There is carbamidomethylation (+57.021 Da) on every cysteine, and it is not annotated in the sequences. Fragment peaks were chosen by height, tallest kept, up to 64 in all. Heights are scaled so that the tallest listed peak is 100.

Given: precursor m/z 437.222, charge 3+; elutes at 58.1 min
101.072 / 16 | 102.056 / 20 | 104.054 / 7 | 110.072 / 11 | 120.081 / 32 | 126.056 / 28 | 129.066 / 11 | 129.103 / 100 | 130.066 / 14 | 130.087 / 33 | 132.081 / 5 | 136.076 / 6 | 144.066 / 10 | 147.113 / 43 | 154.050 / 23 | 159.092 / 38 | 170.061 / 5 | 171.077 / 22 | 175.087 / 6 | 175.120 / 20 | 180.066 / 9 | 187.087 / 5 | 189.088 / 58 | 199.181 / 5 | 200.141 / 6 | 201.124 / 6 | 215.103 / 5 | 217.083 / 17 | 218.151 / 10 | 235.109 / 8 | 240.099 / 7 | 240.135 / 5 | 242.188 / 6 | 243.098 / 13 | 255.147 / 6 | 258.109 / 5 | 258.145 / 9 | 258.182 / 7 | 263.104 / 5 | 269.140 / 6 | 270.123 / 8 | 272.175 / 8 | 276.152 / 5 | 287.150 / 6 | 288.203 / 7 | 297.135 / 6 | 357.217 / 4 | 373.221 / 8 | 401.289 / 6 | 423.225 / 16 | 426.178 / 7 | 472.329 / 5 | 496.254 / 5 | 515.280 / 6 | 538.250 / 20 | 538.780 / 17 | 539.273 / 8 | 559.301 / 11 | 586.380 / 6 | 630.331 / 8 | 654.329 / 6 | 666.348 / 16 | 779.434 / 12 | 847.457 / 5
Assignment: SEQWLKDFEK
Confidence: very high
Monoisotopic mass: 1308.6350 Da; Cleavages seen: 6 of 9; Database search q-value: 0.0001; Protein: SPFH domain / Band 7 family protein (KsCSTR_06140, Q1PZW5); Species: Kuenenia stuttgartiensis
Assignments: [(101.072, "immonium Q"), (102.056, "immonium E"), (120.081, "immonium F"), (129.103, "y1-H2O"), (130.087, "y1-NH3"), (147.113, "y1"), (159.092, "immonium W"), (189.088, "a2"), (217.083, "b2"), (258.145, "y2-H2O"), (357.217, "int LKD"), (423.225, "y3"), (538.250, "y4"), (538.780, "y8-NH3 2+"), (666.348, "y5"), (779.434, "y6")]

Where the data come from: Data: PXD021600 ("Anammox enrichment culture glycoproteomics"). The study's record names Candidatus Kuenenia stuttgartensis and Candidatus Brocadia sapporoensis. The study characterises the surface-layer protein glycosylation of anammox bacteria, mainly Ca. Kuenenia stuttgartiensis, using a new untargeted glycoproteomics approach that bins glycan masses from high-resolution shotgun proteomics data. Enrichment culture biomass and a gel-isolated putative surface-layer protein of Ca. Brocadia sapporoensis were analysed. Peptides were generated by digestion with trypsin. MS/MS on Q Exactive, fragmentation by HCD.